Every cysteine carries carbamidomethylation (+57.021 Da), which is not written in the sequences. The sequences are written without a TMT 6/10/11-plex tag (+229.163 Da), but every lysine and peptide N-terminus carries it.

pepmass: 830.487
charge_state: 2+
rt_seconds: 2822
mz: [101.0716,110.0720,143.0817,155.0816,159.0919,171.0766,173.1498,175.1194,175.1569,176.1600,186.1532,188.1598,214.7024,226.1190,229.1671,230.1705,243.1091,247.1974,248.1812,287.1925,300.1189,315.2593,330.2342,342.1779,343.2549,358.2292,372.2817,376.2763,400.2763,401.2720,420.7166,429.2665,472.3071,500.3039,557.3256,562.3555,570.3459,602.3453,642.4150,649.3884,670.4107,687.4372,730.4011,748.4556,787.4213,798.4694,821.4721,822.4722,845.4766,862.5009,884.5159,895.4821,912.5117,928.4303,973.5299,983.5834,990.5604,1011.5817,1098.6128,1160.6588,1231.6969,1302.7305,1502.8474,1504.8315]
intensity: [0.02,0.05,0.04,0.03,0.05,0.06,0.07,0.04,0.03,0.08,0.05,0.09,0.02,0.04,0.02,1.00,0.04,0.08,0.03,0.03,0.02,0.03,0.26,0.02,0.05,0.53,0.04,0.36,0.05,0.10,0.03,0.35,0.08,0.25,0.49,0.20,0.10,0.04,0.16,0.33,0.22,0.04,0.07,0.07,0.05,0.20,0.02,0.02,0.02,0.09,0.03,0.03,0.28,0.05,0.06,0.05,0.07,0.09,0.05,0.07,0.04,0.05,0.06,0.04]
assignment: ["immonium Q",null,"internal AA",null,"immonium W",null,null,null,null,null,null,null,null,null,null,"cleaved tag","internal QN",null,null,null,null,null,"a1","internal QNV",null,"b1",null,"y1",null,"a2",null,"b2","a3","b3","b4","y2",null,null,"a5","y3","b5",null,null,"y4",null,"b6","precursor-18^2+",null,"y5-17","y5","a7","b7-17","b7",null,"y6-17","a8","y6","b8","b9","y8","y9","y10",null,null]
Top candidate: QAAGIQNVSWK
Match confidence: confident
Elemental formula: C69[13C]8H124N18[15N]2O20
Calculated monoisotopic mass: 1658.9510 Da
Intensity explained: 80%
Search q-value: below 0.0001
Observed mass: 1658.959 Da

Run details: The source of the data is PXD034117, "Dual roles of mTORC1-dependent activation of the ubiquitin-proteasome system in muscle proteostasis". Organism(s): Mus musculus. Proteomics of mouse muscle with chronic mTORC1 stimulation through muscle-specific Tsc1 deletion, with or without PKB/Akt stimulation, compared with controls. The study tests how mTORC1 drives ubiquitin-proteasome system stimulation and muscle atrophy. Digest: trypsin. The peptides were measured on Q Exactive HF.